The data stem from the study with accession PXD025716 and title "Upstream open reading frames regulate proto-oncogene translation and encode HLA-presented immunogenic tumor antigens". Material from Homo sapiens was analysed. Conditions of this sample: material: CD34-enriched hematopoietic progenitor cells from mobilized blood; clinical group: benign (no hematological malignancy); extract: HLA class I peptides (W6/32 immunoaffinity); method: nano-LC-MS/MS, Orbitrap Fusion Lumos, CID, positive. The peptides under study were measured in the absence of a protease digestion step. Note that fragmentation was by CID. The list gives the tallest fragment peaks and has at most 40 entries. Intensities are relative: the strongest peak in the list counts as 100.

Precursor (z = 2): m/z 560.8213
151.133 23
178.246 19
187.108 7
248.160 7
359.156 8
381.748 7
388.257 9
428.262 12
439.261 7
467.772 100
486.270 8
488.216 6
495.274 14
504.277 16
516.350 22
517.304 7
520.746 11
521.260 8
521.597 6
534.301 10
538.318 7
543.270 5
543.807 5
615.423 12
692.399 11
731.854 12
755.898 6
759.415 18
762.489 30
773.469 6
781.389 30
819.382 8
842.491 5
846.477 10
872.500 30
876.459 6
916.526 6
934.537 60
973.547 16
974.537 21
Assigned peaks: 388.257 is y3 +IQK | 516.350 is y4 +K | 615.423 is y5 +V | 762.489 is y6 +F | 381.748 is y6(2+) | 439.261 is y7(2+) +D | 934.537 is y8 +G | 467.772 is y8(2+) | 517.304 is y9(2+) +V | 187.108 is b2 +SV | 359.156 is b4 +GD | 846.477 is b8 | 974.537 is b9 +Q | 916.526 is y8-H2O | 488.216 is b5-H2O
First choice: SVGDFVKIQK
Match confidence: 99%
Other contenders: nothing close
Modified residues: none; Calculated mass: 1119.6288 Da; Precursor error: -0.7 ppm; Intensity explained: 51%; Protein match: Cilia- and flagella-associated protein 337 (CFAP337, Q8IV35); Position in protein: 43-52; Species: Homo sapiens; Precursor neutral mass: 1119.628 Da; Residues the ladder does not order: none
Likely also present: RTAVPSFLTK, charge 2, m/z 560.33; its peaks: 248.160 is y2 | 428.262 is b4 | 692.399 is y6 | 759.415 is b7 | 872.500 is b8 | 973.547 is b9